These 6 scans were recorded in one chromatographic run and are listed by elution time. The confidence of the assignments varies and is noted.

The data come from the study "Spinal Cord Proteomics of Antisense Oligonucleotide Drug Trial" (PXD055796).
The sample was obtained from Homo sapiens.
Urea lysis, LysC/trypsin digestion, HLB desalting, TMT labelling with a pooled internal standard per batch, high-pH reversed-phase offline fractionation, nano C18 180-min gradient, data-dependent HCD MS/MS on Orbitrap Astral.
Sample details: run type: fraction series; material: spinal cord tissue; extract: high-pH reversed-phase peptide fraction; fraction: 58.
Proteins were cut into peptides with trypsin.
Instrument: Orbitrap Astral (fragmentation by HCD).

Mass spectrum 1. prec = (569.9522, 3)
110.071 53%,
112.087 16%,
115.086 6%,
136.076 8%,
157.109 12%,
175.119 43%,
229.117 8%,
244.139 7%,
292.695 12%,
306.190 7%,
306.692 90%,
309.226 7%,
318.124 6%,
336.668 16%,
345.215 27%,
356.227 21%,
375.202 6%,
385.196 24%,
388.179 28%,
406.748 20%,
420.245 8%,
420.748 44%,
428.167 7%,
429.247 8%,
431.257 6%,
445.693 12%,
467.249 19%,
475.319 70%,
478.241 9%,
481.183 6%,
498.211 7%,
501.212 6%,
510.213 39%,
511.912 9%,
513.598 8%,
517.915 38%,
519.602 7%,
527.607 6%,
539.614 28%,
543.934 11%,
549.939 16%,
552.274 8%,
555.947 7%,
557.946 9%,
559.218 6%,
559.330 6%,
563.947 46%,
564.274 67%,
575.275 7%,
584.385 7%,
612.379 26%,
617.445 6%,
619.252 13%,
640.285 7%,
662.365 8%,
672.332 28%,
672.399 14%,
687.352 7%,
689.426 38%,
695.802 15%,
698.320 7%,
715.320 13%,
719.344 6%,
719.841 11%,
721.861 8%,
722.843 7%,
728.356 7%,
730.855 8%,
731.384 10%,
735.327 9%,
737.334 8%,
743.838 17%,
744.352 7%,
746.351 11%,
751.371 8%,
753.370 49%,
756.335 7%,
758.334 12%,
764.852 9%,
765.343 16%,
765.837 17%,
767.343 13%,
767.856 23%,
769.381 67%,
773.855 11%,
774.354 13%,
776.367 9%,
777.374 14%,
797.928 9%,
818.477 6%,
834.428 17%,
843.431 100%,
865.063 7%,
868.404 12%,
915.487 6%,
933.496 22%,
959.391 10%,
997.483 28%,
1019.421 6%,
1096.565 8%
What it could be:
1. (+304.21)-RLDEDLAAYC(+57.02)R, carrying a sodium ion in place of a proton (+21.982 Da) at an undetermined site (prob. 90%)
Identified fragments:
* 112.087 = Imm-R-NH3
* 136.076 = Imm-Y
* 157.109 = y1-H2O
* 175.119 = y1
* 318.124 = y2-NH3
* 345.215 = b3++
* 445.693 = y7++
* 478.241 = b5++
* 481.183 = y3-NH3
* 498.211 = y3
* 501.212 = y8-H2O++
* 510.213 = y8++
* 559.218 = y9-NH3++
* 563.947 = p-H2O+++
* 564.274 = p-NH3+++
* 640.285 = y5
* 672.399 = b3-NH3
* 687.352 = b9++
* 689.426 = b3
* 753.370 = y6
* 1019.421 = y8

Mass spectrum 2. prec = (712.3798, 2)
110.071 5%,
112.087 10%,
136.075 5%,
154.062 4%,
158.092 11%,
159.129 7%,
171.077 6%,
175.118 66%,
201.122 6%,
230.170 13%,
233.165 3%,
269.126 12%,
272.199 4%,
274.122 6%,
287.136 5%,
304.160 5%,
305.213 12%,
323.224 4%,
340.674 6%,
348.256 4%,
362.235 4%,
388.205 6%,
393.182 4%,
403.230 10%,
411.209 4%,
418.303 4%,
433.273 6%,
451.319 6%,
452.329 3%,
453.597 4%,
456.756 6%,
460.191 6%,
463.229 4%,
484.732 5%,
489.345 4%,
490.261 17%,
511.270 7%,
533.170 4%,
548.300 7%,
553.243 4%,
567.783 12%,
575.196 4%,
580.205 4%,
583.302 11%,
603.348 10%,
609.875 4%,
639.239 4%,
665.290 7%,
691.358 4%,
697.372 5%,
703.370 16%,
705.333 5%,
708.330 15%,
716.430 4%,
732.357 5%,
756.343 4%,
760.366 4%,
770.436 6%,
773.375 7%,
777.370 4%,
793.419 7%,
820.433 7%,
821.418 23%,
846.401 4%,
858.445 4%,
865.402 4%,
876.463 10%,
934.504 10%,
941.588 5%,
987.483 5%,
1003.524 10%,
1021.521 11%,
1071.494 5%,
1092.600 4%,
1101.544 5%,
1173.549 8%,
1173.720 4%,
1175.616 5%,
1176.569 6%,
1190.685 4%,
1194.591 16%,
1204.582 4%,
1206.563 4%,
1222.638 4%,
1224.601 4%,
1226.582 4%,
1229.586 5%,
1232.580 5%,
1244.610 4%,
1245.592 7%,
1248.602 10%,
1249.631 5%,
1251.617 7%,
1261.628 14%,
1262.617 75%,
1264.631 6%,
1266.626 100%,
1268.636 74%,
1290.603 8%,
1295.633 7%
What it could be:
1. (+304.21)-GGEC(+57.02)LLSVER (prob. 99%)
PTMs: a TMTpro tag on the N-terminus and carbamidomethylation on C4; Intensity explained: 29%; Residues the ladder does not order: G2-E3
Identified fragments:
* 112.087 = Imm-R-NH3
* 158.092 = y1-NH3
* 175.118 = y1
* 287.136 = y2-NH3
* 304.160 = y2
* 305.213 = whole tag
* 362.235 = b1
* 403.230 = y3
* 490.261 = y4
* 548.300 = b3
* 603.348 = y5
* 703.370 = p-H2O++
* 708.330 = b4
* 716.430 = y6
* 793.419 = a5
* 821.418 = b5
* 858.445 = y7-H2O
* 876.463 = y7
* 934.504 = b6
* 987.483 = y8-H2O
* 1003.524 = b7-H2O
* 1021.521 = b7
* 1249.631 = b9

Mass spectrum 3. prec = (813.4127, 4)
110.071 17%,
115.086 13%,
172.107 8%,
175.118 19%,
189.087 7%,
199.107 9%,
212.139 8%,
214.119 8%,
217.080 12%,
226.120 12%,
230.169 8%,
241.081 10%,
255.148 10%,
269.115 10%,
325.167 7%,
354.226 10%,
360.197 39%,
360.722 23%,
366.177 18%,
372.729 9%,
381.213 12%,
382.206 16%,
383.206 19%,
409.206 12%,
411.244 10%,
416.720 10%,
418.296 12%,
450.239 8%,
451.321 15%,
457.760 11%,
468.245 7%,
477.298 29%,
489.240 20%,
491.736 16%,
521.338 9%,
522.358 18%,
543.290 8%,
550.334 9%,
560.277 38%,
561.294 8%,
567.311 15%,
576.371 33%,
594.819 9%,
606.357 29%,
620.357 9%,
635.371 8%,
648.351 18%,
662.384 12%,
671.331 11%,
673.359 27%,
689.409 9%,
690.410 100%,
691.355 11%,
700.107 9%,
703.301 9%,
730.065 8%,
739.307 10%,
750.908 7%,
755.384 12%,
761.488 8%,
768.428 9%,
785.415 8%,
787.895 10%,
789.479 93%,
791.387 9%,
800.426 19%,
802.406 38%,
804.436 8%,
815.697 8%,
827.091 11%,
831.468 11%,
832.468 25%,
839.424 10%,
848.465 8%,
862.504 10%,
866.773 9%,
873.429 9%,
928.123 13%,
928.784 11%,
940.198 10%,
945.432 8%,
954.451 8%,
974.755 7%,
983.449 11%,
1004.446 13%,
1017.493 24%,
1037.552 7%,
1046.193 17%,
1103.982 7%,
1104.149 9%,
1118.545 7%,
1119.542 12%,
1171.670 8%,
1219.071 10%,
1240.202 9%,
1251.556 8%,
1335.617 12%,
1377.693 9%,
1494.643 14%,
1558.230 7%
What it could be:
1. (+304.21)-TAVNVPRQ(+0.98)PTVTSVC(+57.02)SETSQELAEGQR selected as M+1 (prob. 90%)
PTMs: a TMTpro tag on the N-terminus, deamidation on Q8 and carbamidomethylation on C15; Intensity explained: 35%; Residues the ladder does not order: T1-A2, P6-Q8, P9-V14, C15-E17, S19-Q20, G25-Q26
Identified fragments:
* 175.118 = y1
* 360.197 = y3
* 477.298 = b2
* 489.240 = y4
* 560.277 = y5
* 576.371 = b3
* 673.359 = y6
* 690.410 = b4
* 739.307 = y13-NH3++
* 789.479 = b5
* 802.406 = y7
* 1017.493 = y9
* 1118.545 = y10
* 1119.542 = y10 M+1
* 1171.670 = b8
* 1494.643 = y13

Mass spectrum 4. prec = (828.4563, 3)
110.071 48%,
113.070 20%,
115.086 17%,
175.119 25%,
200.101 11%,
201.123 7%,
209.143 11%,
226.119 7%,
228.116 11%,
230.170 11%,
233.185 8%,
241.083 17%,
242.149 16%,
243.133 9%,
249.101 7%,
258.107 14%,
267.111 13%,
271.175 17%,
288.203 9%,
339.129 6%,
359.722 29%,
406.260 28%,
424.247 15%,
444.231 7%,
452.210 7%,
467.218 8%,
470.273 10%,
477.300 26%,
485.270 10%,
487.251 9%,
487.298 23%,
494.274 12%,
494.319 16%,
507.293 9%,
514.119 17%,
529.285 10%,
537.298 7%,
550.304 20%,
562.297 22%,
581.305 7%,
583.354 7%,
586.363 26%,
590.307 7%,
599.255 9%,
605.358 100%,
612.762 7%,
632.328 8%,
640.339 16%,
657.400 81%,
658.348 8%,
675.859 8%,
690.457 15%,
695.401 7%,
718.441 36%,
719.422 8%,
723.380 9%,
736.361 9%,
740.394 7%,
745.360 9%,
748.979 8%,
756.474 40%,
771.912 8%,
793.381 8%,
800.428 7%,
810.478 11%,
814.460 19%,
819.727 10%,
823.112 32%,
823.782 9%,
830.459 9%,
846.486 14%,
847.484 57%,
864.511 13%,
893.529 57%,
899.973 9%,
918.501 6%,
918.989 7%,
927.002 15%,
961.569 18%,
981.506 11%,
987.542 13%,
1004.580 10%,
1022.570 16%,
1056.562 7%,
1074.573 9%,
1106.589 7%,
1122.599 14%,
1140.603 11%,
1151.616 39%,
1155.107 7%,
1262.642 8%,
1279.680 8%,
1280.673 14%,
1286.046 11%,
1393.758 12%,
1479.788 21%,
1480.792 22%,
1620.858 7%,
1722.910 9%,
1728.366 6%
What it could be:
1. (+304.21)-TAQLER(+0.98)SLQEEHVAVAQLR (prob. 99%)
PTMs: a TMTpro tag on the N-terminus and citrullination on R6; Intensity explained: 55%; Residues the ladder does not order: S7-L8, A16-Q17
Identified fragments:
* 110.071 = Imm-H
* 175.119 = y1
* 200.101 = internal AQ
* 201.123 = internal SL
* 242.149 = internal QL
* 243.133 = internal LE
* 258.107 = internal QE
* 267.111 = internal EH
* 271.175 = y2-NH3
* 288.203 = y2
* 406.260 = b1
* 470.273 = y4-NH3
* 477.300 = b2
* 487.251 = internal LER(+0.98)S
* 487.298 = y4
* 494.274 = b6-NH3++
* 537.298 = b7-H2O++
* 586.363 = y5
* 605.358 = b3
* 640.339 = y11++
* 657.400 = y6
* 718.441 = b4
* 740.394 = y13++
* 756.474 = y7
* 830.459 = b5-NH3
* 847.484 = b5
* 893.529 = y8
* 987.542 = b6-NH3
* 1004.580 = b6
* 1022.570 = y9
* 1074.573 = b7-NH3
* 1151.616 = y10
* 1155.107 = b18++
* 1262.642 = y11-NH3
* 1279.680 = y11
* 1479.788 = y13
* 1480.792 = y13 M+1

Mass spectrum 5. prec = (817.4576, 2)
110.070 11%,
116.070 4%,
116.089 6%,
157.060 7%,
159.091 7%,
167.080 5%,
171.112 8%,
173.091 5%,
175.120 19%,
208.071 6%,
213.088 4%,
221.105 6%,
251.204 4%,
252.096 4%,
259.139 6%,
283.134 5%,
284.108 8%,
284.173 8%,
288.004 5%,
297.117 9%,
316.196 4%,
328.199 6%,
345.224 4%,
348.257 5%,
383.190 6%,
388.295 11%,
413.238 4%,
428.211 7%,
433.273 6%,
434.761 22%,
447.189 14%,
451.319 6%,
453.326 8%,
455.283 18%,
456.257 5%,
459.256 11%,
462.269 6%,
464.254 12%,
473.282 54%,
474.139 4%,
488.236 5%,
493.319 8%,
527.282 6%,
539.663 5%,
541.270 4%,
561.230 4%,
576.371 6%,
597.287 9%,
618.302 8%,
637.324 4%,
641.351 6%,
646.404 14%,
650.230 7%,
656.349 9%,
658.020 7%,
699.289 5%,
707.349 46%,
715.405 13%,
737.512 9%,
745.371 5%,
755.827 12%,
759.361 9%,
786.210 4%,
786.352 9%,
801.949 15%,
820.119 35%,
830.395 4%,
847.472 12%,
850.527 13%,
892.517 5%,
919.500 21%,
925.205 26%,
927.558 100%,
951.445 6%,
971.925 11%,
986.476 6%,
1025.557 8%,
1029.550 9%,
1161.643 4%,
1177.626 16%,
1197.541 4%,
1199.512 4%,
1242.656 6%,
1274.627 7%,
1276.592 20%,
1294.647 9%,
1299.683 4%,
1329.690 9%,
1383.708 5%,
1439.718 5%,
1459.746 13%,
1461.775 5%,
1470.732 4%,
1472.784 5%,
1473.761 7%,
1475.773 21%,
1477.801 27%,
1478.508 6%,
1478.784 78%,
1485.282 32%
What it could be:
1. (+304.21)-SAEDLVLEGAGLR (prob. 98%)
PTMs: a TMTpro tag on the N-terminus; Intensity explained: 27%; Residues the ladder does not order: A2-D4, L5-V6, L7-E8, G9-A10, G11-L12
Identified fragments:
* 175.120 = y1
* 328.199 = y3-NH3
* 345.224 = y3
* 455.283 = y9-H2O++
* 456.257 = y5-NH3
* 473.282 = y5
* 707.349 = b4
* 715.405 = y7
* 919.500 = b6
* 927.558 = y9
* 1025.557 = y10-NH3
* 1161.643 = b8
* 1242.656 = y12

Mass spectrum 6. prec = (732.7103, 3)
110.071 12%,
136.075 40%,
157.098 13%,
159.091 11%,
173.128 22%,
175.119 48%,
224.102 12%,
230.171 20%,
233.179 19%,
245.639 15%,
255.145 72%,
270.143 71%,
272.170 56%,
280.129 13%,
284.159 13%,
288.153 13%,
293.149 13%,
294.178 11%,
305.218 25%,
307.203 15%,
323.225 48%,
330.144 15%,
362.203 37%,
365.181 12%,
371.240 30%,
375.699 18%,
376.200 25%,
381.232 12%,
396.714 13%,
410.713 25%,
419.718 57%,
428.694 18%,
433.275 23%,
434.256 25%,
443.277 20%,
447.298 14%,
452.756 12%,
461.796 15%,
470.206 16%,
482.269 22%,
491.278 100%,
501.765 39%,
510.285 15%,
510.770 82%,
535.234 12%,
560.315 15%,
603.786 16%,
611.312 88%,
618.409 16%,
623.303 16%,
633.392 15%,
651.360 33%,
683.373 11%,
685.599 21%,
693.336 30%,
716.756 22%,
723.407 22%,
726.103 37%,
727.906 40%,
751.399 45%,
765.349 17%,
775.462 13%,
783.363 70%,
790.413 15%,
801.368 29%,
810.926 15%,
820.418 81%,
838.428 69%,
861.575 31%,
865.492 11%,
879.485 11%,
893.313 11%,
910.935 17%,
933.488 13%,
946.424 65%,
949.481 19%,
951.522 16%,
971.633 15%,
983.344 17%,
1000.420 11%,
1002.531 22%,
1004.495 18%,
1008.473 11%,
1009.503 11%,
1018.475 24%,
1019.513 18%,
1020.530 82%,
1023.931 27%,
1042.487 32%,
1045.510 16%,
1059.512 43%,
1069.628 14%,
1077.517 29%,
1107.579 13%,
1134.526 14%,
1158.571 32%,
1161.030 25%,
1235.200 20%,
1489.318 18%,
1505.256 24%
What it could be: unassigned